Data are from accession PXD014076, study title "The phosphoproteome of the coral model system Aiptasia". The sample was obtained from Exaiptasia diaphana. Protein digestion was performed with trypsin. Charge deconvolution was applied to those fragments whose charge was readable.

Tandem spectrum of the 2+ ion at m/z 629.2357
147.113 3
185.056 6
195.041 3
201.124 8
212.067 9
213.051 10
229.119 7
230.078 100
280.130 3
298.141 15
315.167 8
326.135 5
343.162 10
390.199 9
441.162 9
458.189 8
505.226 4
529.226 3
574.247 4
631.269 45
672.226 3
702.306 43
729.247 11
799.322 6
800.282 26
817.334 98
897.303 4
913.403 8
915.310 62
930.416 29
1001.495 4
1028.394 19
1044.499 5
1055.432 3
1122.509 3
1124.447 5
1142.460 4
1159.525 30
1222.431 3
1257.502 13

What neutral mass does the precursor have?
The expression (m/z − 1.00728) × 2 evaluates to 1256.457 Da.

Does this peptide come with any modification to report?
Yes, this peptide has phosphorylation on S7.

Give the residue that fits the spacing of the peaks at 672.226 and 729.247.
The residue mass of glycine (G) is 57.021, which matches the gap of 57.021.

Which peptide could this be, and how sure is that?
DNIDAGS[Phospho]DGGEK
ID confidence: 0.99

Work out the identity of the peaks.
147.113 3 y1
185.056 6 n/a
195.041 3 n/a
201.124 8 int ID-28
212.067 9 b2-18
213.051 10 b2-17
229.119 7 int ID
230.078 100 b2
280.130 3 n/a
298.141 15 n/a
315.167 8 a3
326.135 5 b3-17
343.162 10 b3
390.199 9 y4
441.162 9 b4-17
458.189 8 b4
505.226 4 y5
529.226 3 b5
574.247 4 y6-98
631.269 45 y7-98
672.226 3 y6
702.306 43 y8-98
729.247 11 y7
799.322 6 n/a
800.282 26 y8
817.334 98 y9-98
897.303 4 y9-18
913.403 8 n/a
915.310 62 y9
930.416 29 y10-98
1001.495 4 n/a
1028.394 19 y10
1044.499 5 n/a
1055.432 3 n/a
1122.509 3 n/a
1124.447 5 n/a
1142.460 4 n/a
1159.525 30 n/a
1222.431 3 n/a
1257.502 13 n/a

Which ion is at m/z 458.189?
m/z 458.189 is b4: the first 4 residues (DNID), charge 1+.

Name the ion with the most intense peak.
The signal at m/z 230.078 is annotated b2: the first 2 residues (DN), charge 1+.